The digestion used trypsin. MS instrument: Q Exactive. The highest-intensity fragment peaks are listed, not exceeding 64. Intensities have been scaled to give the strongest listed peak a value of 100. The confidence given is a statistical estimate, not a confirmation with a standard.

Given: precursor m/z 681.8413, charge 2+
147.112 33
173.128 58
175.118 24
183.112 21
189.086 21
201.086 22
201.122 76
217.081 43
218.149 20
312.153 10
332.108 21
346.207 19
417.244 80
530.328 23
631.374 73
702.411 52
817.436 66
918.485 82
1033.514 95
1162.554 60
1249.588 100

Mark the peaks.
147.112,y1
173.128,a2
183.112,b2-H2O
189.086,internal SE-CO
201.122,b2
217.081,internal SE
218.149,y2
312.153,b3-H2O
332.108,internal SED
346.207,y3
417.244,y4
530.328,y5
631.374,y6
702.411,y7
817.436,y8
918.485,y9
1033.514,y10
1162.554,y11
1249.588,y12

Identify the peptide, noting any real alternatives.
ISEDTDATLAQAK [0.99]

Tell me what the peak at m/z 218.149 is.
The ion y2 gives the peak at m/z 218.149; it corresponds to the last 2 residues (AK), charge 1+.